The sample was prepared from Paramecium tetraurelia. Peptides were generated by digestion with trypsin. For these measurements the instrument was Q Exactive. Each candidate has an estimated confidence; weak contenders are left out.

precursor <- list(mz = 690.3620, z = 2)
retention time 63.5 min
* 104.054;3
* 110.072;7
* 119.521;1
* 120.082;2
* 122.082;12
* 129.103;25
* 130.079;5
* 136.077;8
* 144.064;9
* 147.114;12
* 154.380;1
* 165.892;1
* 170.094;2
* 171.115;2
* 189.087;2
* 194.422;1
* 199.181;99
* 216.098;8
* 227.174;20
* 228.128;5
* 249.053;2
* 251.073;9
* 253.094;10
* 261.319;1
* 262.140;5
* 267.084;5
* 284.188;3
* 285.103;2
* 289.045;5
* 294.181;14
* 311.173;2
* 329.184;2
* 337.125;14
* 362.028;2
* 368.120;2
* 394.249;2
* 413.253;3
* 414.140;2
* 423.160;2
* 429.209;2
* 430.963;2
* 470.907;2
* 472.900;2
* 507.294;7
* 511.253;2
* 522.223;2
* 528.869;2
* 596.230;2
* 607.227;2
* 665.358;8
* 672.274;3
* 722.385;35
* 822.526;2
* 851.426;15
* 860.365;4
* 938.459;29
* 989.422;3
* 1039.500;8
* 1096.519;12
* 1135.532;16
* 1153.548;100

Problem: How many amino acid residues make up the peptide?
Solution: A total of 14 residues.

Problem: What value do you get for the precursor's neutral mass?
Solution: The expression (m/z − 1.00728) × 2 evaluates to 1378.709 Da.

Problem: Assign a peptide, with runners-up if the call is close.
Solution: LIGGTSEGGTNVFK
Posterior probability: 0.99

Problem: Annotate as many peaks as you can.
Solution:
- 120.082: immonium F
- 129.103: y(1)-H2O
- 147.114: y(1)
- 189.087: internal TS
- 199.181: a(2)
- 216.098: internal TN
- 227.174: b(2)
- 294.181: y(2)
- 329.184: internal IGGT
- 507.294: y(4)
- 511.253: y(10)-H2O++
- 665.358: y(6)
- 722.385: y(7)
- 851.426: y(8)
- 938.459: y(9)
- 1039.500: y(10)
- 1096.519: y(11)
- 1135.532: y(12)-H2O
- 1153.548: y(12)

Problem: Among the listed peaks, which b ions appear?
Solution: b2.

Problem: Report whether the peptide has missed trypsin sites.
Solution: It has none.

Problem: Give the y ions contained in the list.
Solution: y1, y2, y4, y6, y7, y8, y9, y10, y11 and y12.

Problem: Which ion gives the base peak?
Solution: The ion at m/z 1153.548 is y(12), corresponding to the last 12 residues (GGTSEGGTNVFK), charge 1+.